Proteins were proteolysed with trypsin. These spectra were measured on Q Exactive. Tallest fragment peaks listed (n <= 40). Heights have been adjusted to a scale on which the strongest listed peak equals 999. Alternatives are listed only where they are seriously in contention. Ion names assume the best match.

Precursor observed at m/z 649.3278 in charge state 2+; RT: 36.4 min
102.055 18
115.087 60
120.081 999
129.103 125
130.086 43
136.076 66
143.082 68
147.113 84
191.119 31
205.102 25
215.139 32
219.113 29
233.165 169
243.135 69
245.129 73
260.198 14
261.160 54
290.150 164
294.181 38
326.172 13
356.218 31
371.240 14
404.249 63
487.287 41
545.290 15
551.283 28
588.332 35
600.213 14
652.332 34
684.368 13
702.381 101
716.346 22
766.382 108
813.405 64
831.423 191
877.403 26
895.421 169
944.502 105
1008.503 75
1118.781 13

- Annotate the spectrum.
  {"102.06": "immonium E", "115.09": "a2", "120.08": "immonium F", "129.10": "y1-H2O", "130.09": "y1-NH3", "143.08": "b2", "147.11": "y1", "191.12": "internal-AF-CO", "215.14": "internal-LE-CO", "219.11": "internal-AF", "233.17": "internal-FL-CO", "243.14": "internal-LE", "260.20": "y2", "261.16": "internal-FL", "290.15": "b3", "404.25": "y4", "487.29": "y5-CH4SO", "551.28": "y5", "588.33": "y6-CH4SO", "652.33": "y6", "702.38": "y7-CH4SO", "766.38": "y7", "831.42": "y8-CH4SO", "877.40": "y8-H2O", "895.42": "y8", "944.50": "y9-CH4SO", "1008.50": "y9"}

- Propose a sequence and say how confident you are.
  AAFLENTM(+15.99)GSIK
Estimated probability: 0.99

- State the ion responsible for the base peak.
  Assignment for m/z 120.081: immonium F, i.e. the immonium ion of phenylalanine.

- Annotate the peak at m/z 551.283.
  m/z 551.283: y5, the last 5 residues (MGSIK), charge 1+.

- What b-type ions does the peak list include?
  b2 and b3.

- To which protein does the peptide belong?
  Hemin-binding protein B (hbpB, S5ZS42, Treponema pedis), residues 194 to 205.